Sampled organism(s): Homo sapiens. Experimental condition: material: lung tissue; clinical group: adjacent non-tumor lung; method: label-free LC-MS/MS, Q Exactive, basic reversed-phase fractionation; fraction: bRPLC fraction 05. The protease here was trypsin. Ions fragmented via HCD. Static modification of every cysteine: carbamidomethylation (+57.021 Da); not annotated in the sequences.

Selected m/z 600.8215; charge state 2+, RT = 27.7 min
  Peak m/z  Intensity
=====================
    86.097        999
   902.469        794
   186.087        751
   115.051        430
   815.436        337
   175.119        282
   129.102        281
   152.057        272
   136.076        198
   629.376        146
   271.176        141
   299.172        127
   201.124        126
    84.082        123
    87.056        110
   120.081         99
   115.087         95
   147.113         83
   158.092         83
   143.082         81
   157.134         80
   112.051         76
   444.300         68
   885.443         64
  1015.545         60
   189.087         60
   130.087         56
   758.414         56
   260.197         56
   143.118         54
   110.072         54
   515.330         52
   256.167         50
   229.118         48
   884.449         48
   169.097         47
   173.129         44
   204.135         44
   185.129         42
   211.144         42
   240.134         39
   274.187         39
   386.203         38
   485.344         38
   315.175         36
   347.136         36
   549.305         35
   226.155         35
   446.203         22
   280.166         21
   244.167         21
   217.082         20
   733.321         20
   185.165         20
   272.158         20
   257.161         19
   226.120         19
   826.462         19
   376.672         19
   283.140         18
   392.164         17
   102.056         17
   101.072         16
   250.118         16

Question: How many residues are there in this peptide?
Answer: 12 residues in total.

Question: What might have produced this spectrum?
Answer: [Carbamyl]-AAISGENAGLVR
Reliability: almost certain

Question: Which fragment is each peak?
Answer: imm(L/I) at 86.097 | a1+ at 87.056 | imm(E) at 102.056 | b1+ at 115.051 | int. AI-CO at 157.134 | a2+ at 158.092 | int. IS-CO at 173.129 | y1+ at 175.119 | int. AI at 185.129 | b2+ at 186.087 | int. IS at 201.124 | y2-NH3+ at 257.161 | a3+ at 271.176 | int. AIS at 272.158 | y2+ at 274.187 | b3+ at 299.172 | b4+ at 386.203 | y5+ at 515.330 | y6+ at 629.376 | y7+ at 758.414 | y8+ at 815.436 | y9-H2O+ at 884.449 | y9-NH3+ at 885.443 | y9+ at 902.469 | y10+ at 1015.545

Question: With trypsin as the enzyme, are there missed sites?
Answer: Zero missed sites.

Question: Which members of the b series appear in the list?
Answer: b1, b2, b3 and b4.

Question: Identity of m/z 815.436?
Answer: m/z 815.436 is identified as y8+, representing the last 8 residues (GENAGLVR), charge 1+.